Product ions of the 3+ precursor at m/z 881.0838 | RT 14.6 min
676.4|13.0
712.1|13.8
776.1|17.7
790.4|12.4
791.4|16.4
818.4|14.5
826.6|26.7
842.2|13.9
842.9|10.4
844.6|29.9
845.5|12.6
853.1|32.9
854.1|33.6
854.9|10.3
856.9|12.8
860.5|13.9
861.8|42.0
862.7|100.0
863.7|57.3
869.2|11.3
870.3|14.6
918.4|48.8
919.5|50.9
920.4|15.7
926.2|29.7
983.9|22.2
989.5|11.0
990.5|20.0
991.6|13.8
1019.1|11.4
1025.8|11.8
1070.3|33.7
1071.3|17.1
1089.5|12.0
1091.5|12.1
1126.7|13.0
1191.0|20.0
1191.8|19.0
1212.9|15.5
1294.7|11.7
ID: LM(ox)EIAQQQHAQQQTAGADASANN(deam)AK (possible, 50%) / LM(ox)EIAQQQHAQQQTAGADASAN(deam)NAK (possible, 40%)
The doubt is over which residue is modified.
Neutral mass: 2640.230 Da
Fragment matches, assuming the first:
919.5  y10
861.8  b15(2+)
1070.3  y21(2+)
853.1  b15-H2O(2+)
926.2  b17(2+)
826.6  b14(2+)
983.9  b18(2+)
990.5  y11
1191.0  y23(2+)
776.1  b13(2+)
791.4  y8
920.4  y10 isotope
1212.9  b23(2+)
991.6  y11 isotope
712.1  b12(2+)
1126.7  y22(2+)
676.4  y7
1091.5  y12
1294.7  b11
1019.1  b19(2+)
842.9  y17(2+)

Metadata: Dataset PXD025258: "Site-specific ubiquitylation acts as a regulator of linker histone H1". Conditions of this sample: method: intact protein mass, micrOTOF II ESI-TOF. Digestion of the proteins employed trypsin. Acquired with CID fragmentation. MS2 resolution: low (0.5 m/z tolerance).